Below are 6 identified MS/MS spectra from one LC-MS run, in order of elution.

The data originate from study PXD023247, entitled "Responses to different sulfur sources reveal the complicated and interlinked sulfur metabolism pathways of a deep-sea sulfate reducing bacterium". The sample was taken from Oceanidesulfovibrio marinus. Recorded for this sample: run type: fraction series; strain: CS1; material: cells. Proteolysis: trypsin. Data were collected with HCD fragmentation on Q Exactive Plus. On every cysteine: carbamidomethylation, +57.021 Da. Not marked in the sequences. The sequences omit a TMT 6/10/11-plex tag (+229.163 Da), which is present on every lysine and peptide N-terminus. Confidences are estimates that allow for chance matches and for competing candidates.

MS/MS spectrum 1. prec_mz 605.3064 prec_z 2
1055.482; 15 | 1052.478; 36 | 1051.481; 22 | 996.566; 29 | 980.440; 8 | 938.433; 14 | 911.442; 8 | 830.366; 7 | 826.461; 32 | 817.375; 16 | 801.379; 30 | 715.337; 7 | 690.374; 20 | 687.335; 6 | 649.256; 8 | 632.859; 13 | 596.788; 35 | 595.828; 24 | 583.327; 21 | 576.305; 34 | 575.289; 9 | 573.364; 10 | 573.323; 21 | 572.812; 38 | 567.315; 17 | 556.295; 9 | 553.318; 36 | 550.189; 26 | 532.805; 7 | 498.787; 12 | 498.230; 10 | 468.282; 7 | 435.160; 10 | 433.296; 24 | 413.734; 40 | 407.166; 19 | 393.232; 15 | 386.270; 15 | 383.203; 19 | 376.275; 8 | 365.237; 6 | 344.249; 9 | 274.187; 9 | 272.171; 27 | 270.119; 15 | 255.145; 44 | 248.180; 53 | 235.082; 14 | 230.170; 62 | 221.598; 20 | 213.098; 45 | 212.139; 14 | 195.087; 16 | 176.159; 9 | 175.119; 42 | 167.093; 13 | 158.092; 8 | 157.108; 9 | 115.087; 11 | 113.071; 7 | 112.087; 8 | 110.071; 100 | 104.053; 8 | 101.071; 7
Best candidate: YYMNHPR - firm, 99%
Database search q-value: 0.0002
Ions assigned: immonium M = 104.053, immonium H = 110.071, immonium R-NH3 = 112.087, y1-H2O+ = 157.108, y1-NH3+ = 158.092, y1+ = 175.119, tag ion = 230.170, y2-NH3+ = 255.145, y2+ = 272.171, a1+ = 365.237, b1+ = 393.232, b2+ = 556.295, precursor-NH3++ = 596.788, b3+ = 687.335, b4+ = 801.379, y6+ = 817.375, b5+ = 938.433
Likely also present: RPVEDLGHG [z=2] - y2+ = 213.098, y3+ = 270.119, y4+ = 383.203, y5+ = 498.230, b5+ = 826.461, b7+ = 996.566

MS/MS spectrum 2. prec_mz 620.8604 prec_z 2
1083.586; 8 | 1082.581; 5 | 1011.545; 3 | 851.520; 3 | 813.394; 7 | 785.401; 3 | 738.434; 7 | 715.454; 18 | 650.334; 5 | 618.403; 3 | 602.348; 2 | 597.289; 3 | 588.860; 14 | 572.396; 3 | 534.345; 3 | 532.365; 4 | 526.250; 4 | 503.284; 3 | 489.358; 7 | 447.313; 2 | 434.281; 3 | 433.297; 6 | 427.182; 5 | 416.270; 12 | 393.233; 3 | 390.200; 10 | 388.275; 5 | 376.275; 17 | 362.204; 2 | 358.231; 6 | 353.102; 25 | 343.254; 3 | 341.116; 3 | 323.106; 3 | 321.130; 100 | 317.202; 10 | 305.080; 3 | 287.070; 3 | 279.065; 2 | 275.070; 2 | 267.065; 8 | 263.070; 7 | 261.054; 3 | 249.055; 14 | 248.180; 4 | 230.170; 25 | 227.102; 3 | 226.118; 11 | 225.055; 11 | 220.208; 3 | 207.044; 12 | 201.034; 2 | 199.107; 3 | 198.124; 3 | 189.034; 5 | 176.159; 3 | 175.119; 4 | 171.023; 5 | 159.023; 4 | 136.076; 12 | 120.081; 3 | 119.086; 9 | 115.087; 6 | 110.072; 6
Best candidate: CIGFSAK - good, 90%
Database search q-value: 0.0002
Ions assigned: immonium F = 120.081, tag ion = 230.170, a1+ = 362.204, y1+ = 376.275, b1+ = 390.200, y2+ = 447.313, b2+ = 503.284, y3+ = 534.345, y5+ = 738.434, y6+ = 851.520

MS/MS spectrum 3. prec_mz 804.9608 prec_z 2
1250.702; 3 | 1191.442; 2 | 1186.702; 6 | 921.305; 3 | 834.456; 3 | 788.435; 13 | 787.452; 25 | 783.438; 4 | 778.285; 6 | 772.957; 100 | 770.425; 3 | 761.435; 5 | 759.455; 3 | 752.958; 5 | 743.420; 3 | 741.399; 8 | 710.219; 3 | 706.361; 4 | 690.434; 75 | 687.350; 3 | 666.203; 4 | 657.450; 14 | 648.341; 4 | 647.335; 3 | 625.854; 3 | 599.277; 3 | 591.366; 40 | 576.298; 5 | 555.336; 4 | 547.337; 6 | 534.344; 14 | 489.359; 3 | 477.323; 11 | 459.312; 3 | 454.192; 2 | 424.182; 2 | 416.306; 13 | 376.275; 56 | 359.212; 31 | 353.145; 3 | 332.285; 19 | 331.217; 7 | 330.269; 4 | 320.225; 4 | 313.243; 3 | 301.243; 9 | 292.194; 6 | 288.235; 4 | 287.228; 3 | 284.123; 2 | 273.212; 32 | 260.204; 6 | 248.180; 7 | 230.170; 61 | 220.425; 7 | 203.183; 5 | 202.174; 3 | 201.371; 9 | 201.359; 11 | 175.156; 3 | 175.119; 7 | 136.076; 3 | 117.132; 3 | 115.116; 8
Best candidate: EPVSM[Oxidation]YPALK - firm, 98%
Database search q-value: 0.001
Ions assigned: immonium Y = 136.076, tag ion = 230.170, a1+ = 331.217, b1+ = 359.212, y1+ = 376.275, y2+ = 489.359, b3+ = 555.336, y9++ = 625.854, y4+ = 657.450, precursor-CH4SO++ = 772.957, y9-CH4SO+ = 1186.702, y9+ = 1250.702

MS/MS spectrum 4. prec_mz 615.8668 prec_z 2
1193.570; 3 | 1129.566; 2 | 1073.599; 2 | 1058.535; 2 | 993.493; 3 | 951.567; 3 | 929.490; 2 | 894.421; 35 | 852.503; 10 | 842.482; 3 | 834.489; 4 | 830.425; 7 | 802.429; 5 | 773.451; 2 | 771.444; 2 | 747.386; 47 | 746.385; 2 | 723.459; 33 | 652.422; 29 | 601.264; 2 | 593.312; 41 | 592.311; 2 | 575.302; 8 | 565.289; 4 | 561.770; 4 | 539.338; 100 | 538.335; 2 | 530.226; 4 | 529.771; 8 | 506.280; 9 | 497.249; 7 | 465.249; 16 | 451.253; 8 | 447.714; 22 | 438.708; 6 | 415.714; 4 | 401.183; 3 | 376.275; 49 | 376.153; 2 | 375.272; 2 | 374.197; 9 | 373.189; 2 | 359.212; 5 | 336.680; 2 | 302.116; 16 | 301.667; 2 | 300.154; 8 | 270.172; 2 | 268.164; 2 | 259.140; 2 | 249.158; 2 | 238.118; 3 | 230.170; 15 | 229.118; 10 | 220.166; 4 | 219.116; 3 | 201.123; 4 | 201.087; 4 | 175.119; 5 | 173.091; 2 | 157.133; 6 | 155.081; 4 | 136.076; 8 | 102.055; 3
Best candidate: LDEALALTR - good, 90%
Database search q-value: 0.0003
Ions assigned: immonium E = 102.055, y1+ = 175.119, tag ion = 230.170, y2-NH3+ = 259.140, b5+ = 771.444, y7+ = 773.451, b6+ = 842.482
Likely also present: EFSPGM[Oxidation]VEAIYK [z=3] - y1+ = 376.275, b2+ = 506.280, y2+ = 539.338, b3+ = 593.312, y3+ = 652.422, y4+ = 723.459, b5+ = 747.386, y5+ = 852.503, b6+ = 894.421, y6+ = 951.567, b7+ = 993.493, b9+ = 1193.570

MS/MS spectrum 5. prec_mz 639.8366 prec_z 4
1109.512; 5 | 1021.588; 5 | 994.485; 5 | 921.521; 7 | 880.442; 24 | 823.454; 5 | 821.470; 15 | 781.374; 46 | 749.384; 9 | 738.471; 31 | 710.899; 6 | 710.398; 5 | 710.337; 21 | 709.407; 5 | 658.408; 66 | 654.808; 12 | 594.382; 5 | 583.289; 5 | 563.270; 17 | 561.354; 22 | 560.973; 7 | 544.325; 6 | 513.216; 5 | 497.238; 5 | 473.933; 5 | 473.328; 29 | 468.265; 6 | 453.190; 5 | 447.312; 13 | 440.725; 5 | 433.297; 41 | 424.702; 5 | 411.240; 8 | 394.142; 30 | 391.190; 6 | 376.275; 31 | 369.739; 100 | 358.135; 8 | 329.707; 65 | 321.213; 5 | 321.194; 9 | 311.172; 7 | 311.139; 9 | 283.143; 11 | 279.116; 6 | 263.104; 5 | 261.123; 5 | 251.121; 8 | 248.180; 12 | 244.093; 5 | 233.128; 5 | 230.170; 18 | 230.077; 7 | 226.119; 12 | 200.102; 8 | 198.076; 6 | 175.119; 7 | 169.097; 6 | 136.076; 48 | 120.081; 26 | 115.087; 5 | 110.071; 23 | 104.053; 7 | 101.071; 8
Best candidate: SMDFAVNDQAQVTVYPQGK - firm, 99%
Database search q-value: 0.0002
Ions assigned: immonium Q = 101.071, immonium M = 104.053, immonium F = 120.081, immonium Y = 136.076, internal-QA = 200.102, internal-PQ = 226.119, internal-ND = 230.077, tag ion = 230.170, internal-YP-CO = 233.128, internal-DQ = 244.093, internal-YP = 261.123, internal-DF = 263.104, y4-NH3++ = 321.194, y4++ = 329.707, internal-NDQ = 358.135, y1+ = 376.275, internal-MDF = 394.142, y5++ = 411.240, y2+ = 433.297, y3-NH3+ = 544.325, y3+ = 561.354, b3+ = 563.270, y4+ = 658.408, b4+ = 710.337, b5+ = 781.374, y5+ = 821.470, b6+ = 880.442, b7+ = 994.485, y7+ = 1021.588, b8+ = 1109.512

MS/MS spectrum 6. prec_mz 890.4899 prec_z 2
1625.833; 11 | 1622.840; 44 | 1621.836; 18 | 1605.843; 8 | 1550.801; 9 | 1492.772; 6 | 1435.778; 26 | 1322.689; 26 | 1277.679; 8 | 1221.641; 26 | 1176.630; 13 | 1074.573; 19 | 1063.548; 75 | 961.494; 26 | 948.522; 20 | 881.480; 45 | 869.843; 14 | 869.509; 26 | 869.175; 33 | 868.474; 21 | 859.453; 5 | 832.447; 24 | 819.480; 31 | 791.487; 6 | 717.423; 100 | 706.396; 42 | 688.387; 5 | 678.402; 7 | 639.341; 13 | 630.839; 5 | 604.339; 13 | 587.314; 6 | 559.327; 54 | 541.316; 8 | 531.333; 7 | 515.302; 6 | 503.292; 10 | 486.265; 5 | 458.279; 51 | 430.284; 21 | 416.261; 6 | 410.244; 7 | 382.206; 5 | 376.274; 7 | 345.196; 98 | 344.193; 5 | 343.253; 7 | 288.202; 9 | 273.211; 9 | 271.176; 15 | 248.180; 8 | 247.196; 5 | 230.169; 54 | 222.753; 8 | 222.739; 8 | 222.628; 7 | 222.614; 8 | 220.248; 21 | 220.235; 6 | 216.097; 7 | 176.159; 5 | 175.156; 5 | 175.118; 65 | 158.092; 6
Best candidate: DLTFIEDLTSQIR - firm, 99%
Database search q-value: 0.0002
Ions assigned: y1-NH3+ = 158.092, y1+ = 175.118, internal-SQ = 216.097, tag ion = 230.169, y2-NH3+ = 271.176, y2+ = 288.202, b1+ = 345.196, y3+ = 416.261, a2+ = 430.284, b2+ = 458.279, y4-NH3+ = 486.265, y4+ = 503.292, a3+ = 531.333, b3-H2O+ = 541.316, b3+ = 559.327, y5-NH3+ = 587.314, y5+ = 604.339, a4+ = 678.402, b4-H2O+ = 688.387, b4+ = 706.396, y6+ = 717.423, a5+ = 791.487, b5+ = 819.480, y7+ = 832.447, precursor-H2O++ = 881.480, b6+ = 948.522, y8+ = 961.494, b7+ = 1063.548, y9+ = 1074.573, b8+ = 1176.630, y10+ = 1221.641, b9+ = 1277.679, y11+ = 1322.689, y12+ = 1435.778, b11+ = 1492.772, b12+ = 1605.843